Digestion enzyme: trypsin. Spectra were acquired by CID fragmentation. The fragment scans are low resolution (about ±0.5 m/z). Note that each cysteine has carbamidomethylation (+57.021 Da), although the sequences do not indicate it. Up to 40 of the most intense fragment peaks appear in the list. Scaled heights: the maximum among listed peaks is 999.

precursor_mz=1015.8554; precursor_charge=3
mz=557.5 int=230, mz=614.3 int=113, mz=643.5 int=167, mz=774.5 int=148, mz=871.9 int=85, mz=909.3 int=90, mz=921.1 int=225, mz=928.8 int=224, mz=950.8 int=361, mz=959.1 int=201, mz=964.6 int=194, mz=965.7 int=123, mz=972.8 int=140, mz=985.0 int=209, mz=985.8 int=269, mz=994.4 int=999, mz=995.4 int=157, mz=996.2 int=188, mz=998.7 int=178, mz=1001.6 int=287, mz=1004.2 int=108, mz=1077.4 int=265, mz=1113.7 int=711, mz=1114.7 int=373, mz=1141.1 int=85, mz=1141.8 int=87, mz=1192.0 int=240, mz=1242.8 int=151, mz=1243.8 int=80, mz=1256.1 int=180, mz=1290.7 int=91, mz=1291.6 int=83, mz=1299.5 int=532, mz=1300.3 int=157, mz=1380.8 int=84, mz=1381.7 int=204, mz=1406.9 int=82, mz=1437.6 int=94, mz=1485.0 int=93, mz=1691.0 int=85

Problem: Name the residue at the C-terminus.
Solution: Lysine, symbol K.

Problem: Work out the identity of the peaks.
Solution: 643.5 = y6, 774.5 = y7, 1113.7 = y10, 557.5 = y10^2+, 1242.8 = y11, 1485.0 = y13, 871.9 = y15^2+, 928.8 = y16^2+, 985.0 = y17^2+, 1077.4 = y19^2+, 1141.1 = y20^2+, 1192.0 = y21^2+, 1256.1 = y22^2+, 1299.5 = y23^2+, 1380.8 = y24^2+, 921.1 = y24^3+, 1437.6 = y25^2+, 964.6 = b8, 1691.0 = b14, 998.7 = y9-H2O, 965.7 = b8 isotope, 1114.7 = y10 isotope, 1243.8 = y11 isotope

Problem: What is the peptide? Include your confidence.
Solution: [+43.0058]-ELYSQTQAILNKEEIEPEIMPVKGDK
How sure: highly likely
Lower-ranked matches: none in contention

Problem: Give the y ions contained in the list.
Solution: y6, y7, y10, y11, y13, y15, y16, y17, y19, y20, y21, y22, y23, y24 and y25.

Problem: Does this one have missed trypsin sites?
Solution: 2, located after K12 and K23.

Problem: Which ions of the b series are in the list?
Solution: b8 and b14.